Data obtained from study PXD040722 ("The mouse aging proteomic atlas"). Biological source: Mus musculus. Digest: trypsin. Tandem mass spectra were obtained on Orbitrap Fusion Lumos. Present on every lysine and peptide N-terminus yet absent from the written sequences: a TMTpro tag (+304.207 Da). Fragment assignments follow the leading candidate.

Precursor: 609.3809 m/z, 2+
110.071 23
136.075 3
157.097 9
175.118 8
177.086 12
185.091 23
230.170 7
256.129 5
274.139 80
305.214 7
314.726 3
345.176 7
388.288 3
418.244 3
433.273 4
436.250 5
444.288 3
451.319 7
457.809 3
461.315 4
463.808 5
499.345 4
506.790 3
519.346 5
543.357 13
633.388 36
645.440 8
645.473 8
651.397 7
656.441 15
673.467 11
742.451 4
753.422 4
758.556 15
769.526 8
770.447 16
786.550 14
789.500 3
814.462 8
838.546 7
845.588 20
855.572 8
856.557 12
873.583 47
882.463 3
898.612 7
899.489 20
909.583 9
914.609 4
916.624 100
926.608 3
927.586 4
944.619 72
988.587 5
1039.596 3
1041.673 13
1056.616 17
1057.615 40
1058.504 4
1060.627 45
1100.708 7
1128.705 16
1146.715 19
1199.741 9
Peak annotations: 916.624: a6+ | 274.139: y3+ | 944.619: b6+ | 873.583: b5+ | 845.588: a5+ | 1128.705: b8+ | 656.441: b3-NH3+ | 758.556: a4+ | 786.550: b4+ | 1041.673: b7+ | 543.357: b2-NH3+ | 177.086: y2+ | 856.557: b5-NH3+ | 673.467: b3+ | 855.572: b5-H2O+ | 769.526: b4-NH3+ | 645.473: a3+ | 305.214: intact tag | 1100.708: a8+ | 345.176: y4+ | 256.129: y3-H2O+ | 463.808: b6-H2O++ | 461.315: b1+ | 927.586: b6-NH3+ | 926.608: b6-H2O+
Proposed sequence: RVIISAPSA
Reliability: very strong, 99%
PTMs: only the fixed ones; Chemical formula: C48[13C]7H97N13[15N]2O15; Calculated monoisotopic mass: 1216.7464 Da; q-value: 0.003; Observed mass: 1216.747 Da; Cleavage: one end was not made by the enzyme; Order not fixed by the main ion series: V2-I3